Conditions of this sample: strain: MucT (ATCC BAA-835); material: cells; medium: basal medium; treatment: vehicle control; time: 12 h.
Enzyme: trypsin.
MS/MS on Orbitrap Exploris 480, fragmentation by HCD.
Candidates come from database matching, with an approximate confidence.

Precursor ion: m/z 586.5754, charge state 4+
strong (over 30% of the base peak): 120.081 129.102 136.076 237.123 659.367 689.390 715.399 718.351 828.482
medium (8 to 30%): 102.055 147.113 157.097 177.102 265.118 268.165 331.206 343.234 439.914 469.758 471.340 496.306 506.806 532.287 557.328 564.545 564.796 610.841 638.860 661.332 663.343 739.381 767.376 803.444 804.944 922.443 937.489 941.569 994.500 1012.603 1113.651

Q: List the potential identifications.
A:
#1 KKLDGFNYTYTALLEDKPVK [90%]

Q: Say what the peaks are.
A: 102.055 imm. E | 120.081 imm. F | 129.102 b2^2 | 136.076 imm. Y | 147.113 y1 | 237.123 int(YT-28) | 265.118 int(YT) | 343.234 y3 | 506.806 y9^2 | 557.328 y10^2 | 638.860 y11^2 | 715.399 y6 | 803.444 b7 | 828.482 y7 | 941.569 y8 | 1012.603 y9 | 1113.651 y10
Probably co-isolated: RVFEEGFGCPGLIAVHQNPSGK, 4+, precursor 586.30. Ions: 532.287 b4 | 661.332 b5 | 718.351 b6 | 767.376 y7 | 922.443 b8 | 937.489 y9